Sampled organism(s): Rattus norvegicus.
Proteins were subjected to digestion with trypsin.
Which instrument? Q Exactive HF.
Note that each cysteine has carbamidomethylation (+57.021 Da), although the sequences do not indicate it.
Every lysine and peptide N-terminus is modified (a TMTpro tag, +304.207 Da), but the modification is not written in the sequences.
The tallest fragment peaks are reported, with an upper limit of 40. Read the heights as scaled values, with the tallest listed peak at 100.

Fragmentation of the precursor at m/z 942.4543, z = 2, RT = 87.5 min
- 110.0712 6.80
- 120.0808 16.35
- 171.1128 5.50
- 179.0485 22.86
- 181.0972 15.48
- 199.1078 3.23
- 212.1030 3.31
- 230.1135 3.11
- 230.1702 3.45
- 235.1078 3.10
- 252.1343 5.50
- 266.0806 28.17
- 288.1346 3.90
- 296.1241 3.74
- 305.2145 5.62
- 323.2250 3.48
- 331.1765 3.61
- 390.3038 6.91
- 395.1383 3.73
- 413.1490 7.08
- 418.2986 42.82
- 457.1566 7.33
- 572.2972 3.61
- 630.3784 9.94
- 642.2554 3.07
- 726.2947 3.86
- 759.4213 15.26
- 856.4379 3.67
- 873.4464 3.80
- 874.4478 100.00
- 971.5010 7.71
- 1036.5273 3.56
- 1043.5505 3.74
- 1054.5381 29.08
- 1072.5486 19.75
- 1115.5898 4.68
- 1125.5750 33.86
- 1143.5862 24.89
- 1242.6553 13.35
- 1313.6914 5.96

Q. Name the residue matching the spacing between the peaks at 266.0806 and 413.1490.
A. The observed gap, 147.0684, agrees with the residue mass of phenylalanine (F), 147.0684.

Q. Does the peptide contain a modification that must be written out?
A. Nope.

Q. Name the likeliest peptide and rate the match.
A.
  LPDEDPTAVAGTFSC (0.99)

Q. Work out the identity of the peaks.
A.
- 120.08: imm F
- 171.11: internal AV
- 179.05: y1
- 181.10: internal PT-H2O
- 199.11: internal PT
- 212.10: internal AGT-H2O
- 230.11: internal AGT
- 235.11: internal FS
- 266.08: y2
- 305.21: intact tag
- 390.30: a1
- 395.14: y3-H2O
- 413.15: y3
- 418.30: b1
- 457.16: internal PDED
- 630.38: b3
- 642.26: y6
- 759.42: b4
- 856.44: b5-H2O
- 874.45: b5
- 971.50: b6
- 1054.54: b7-H2O
- 1072.55: b7
- 1115.59: a8
- 1125.58: b8-H2O
- 1143.59: b8
- 1242.66: b9
- 1313.69: b10

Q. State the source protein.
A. Coatomer subunit gamma (Copg2, A0ABK0L4I3), residues 724 to 738.

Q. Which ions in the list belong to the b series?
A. b1, b3, b4, b5, b6, b7, b8, b9 and b10.

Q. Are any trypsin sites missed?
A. Zero.

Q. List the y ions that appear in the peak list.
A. y1, y2, y3 and y6.